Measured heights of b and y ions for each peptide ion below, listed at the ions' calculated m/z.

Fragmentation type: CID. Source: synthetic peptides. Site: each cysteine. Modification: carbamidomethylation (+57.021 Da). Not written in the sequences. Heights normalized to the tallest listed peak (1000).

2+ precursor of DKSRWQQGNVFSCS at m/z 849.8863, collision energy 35
[266.0805:109] <y2>
[353.1125:127] <y3>
[487.2623:91] <b4>
[493.7438:36] <b8++>
[500.1810:273] <y4>
[550.7653:182] <b9++>
[599.2494:109] <y5>
[600.2994:109] <b10++>
[673.3416:491] <b5>
[713.2923:55] <y6>
[717.3497:455] <b12++>
[728.3253:55] <y12++>
[770.3138:146] <y7>
[792.3728:727] <y13++>
[797.3650:764] <b13++>
[801.4002:545] <b6>
[898.3723:182] <y8>
[929.4588:509] <b7>
[986.4802:146] <b8>
[1026.4309:73] <y9>
[1100.5232:327] <b9>
[1199.5916:1000] <b10>
[1212.5103:73] <y10>
[1346.6600:473] <b11>
[1368.6113:36] <y11>
[1433.6920:91] <b12>
[1455.6434:109] <y12>

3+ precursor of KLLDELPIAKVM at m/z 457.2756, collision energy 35
[329.7014:1000] <y6++>
[356.7156:60] <b6++>
[386.2435:10] <y7++>
[405.2420:60] <b7++>
[448.2588:80] <y4>
[561.3429:60] <y5>
[599.3399:170] <b5>
[610.8843:20] <b11++>
[658.3956:220] <y6>
[712.4240:380] <b6>

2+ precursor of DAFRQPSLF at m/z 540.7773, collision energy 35
[166.0863:140] <y1>
[187.0713:30] <b2>
[279.1703:160] <y2>
[334.1397:40] <b3>
[358.1797:30] <b6++>
[366.2024:10] <y3>
[401.6957:50] <b7++>
[447.7452:280] <y7++>
[458.2378:1000] <b8++>
[463.2551:450] <y4>
[483.2638:20] <y8++>
[490.2408:160] <b4>
[591.3137:90] <y5>
[618.2994:490] <b5>
[715.3522:20] <b6>
[747.4148:160] <y6>
[802.3842:240] <b7>
[894.4832:80] <y7>
[915.4683:500] <b8>

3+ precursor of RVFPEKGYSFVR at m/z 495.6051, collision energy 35
[175.1190:110] <y1>
[250.6526:30] <b4++>
[256.1768:40] <b2>
[274.1874:70] <y2>
[315.1739:10] <b5++>
[379.2214:40] <b6++>
[403.2452:560] <b3>
[407.7321:170] <b7++>
[421.2558:280] <y3>
[428.7374:220] <y7++>
[500.2980:30] <b4>
[508.2878:490] <y4>
[532.7798:20] <b9++>
[541.7851:70] <y9++>
[606.3140:30] <b10++>
[615.3193:40] <y10++>
[629.3406:870] <b5>
[655.8482:30] <b11++>
[664.8535:40] <y11++>
[671.3511:280] <y5>
[728.3726:1000] <y6>
[757.4355:150] <b6>
[814.4570:20] <b7>
[856.4676:60] <y7>

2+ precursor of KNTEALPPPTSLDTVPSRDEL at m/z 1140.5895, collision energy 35
[544.2725:10] <b5>
[657.3566:220] <b6>
[716.3574:180] <y6>
[754.4094:40] <b7>
[763.8885:10] <y14++>
[812.4149:70] <y15++>
[815.4258:20] <y7>
[916.4734:200] <y8>
[953.0074:20] <b18++>
[1010.5209:110] <b19++>
[1031.5004:30] <y9>
[1075.0422:60] <b20++>
[1076.5420:20] <y20++>
[1231.6165:20] <y11>
[1249.6787:20] <b12>
[1364.7056:120] <b13>
[1429.7169:50] <y13>
[1526.7697:110] <y14>
[1564.8217:120] <b15>
[1623.8224:1000] <y15>
[1736.9065:40] <y16>
[1807.9436:20] <y17>

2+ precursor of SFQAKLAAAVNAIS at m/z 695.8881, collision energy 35
[219.1339:40] <y2>
[404.2140:240] <y4>
[434.2034:20] <b4>
[494.2847:10] <b10++>
[503.2824:100] <y5>
[551.3062:60] <b11++>
[562.2984:40] <b5>
[574.3195:90] <y6>
[578.8379:30] <y12++>
[586.8248:720] <b12++>
[643.3668:470] <b13++>
[645.3566:150] <y7>
[652.3721:20] <y13++>
[675.3824:50] <b6>
[716.3937:20] <y8>
[746.4196:190] <b7>
[817.4567:200] <b8>
[829.4778:20] <y9>
[888.4938:190] <b9>
[957.5728:10] <y10>
[987.5622:1000] <b10>
[1028.6099:20] <y11>
[1101.6051:40] <b11>
[1172.6422:120] <b12>